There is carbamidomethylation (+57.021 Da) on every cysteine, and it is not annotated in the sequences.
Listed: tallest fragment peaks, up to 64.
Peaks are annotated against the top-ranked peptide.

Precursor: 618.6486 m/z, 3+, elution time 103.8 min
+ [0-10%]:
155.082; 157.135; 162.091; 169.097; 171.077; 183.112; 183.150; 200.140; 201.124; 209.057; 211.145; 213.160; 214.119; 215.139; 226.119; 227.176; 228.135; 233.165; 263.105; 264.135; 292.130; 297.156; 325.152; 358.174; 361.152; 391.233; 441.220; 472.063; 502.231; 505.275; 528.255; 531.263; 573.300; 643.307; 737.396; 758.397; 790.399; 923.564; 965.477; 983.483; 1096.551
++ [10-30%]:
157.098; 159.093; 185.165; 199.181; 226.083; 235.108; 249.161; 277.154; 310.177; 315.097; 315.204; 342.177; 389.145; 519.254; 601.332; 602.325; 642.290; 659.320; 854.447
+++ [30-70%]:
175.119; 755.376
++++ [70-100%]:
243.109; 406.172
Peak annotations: {"y2": 310.177, "y3": 441.220, "y4": 528.255, "y5": 642.290, "y6": 755.376, "y7": 854.447, "y9": 1096.551, "b3": 358.174, "b6": 659.320, "b7": 758.397, "y8-NH3": 965.477, "b2-H2O": 226.119, "b3-NH3++": 171.077}
Proposed peptide: DKNMGLVNQVLNSMYK
Reliability: confident
PTMs: none | Share of listed intensity explained: 19% | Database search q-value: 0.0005 | Protein: COP9 signalosome complex subunit 3 (101742891, A0A8R2AN87) | Order not fixed by the main ion series: D1-N3, M4-L6, N8-Q9, Y15-K16

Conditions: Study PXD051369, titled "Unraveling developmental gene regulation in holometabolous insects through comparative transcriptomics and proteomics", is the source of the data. Sample source (organism): Bombyx mori. Recorded for this sample: material: whole animal; time: egg, freshly laid (white); stage: egg. Enzymatic digestion was performed using trypsin. The peptide ions were fragmented by HCD; the mass spectrometer was Orbitrap Exploris 480.